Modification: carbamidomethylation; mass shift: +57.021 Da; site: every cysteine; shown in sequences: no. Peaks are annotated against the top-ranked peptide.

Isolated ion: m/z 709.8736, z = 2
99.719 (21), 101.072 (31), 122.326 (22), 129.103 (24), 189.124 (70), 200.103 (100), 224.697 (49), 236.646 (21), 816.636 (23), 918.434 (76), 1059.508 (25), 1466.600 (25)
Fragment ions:
imm(Q) 101.072
y2 189.124
b8 918.434
Top candidate: KEITTSEEIAQVA (60%)
Precursor neutral mass: 1417.733 Da

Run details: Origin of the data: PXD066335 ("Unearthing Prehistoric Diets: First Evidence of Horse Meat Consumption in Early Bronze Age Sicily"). Organic residues scraped from Early Bronze Age (Castelluccian) pottery sherds from a Sicilian hilltop ritual site were analysed by paleoproteomics and lipid GC-MS to identify foods processed in the vessels. A subset of 25 sherds selected by vessel type and context was extracted for proteins and analysed by LC-MS/MS with searches for ancient protein modifications, alongside procedural blanks. Sample details: material: pottery residue (ceramic sherd powder); setting: archaeological site, Early Bronze Age ritual enclosure; time: Early Bronze Age (third millennium BCE); extract: sequential acidic and alkaline SDS extraction, pooled. Protease used: trypsin. Acquisition instrument: Q Exactive Plus. The peak lists were processed by MaxQuant, which moves fragments of known charge to their 1+ m/z.